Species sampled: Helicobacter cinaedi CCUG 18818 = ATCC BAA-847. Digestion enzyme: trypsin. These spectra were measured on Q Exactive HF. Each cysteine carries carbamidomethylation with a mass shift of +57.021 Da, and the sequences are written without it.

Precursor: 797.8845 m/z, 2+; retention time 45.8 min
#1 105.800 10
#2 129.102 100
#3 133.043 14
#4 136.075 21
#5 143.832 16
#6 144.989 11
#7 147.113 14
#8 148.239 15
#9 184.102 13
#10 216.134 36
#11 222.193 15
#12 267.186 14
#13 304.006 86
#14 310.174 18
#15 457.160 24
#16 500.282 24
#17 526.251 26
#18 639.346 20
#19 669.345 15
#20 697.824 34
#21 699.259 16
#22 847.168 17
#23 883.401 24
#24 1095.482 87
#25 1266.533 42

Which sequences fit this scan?
#1 LSKGNPDEDIESYK, probability 0.99

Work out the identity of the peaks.
129.10	y1-H2O
1095.48	y9
1266.53	y11
216.13	int. SK
697.82	y12²⁺
526.25	y4
883.40	y7
500.28	b5
136.08	Imm-Y
310.17	y2
147.11	y1

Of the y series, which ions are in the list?
y1, y2, y4, y7, y9, y11 and y12.

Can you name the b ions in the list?
b5.

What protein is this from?
Nitrate reductase (napA, A0AAI8QH72), residues 397 to 410.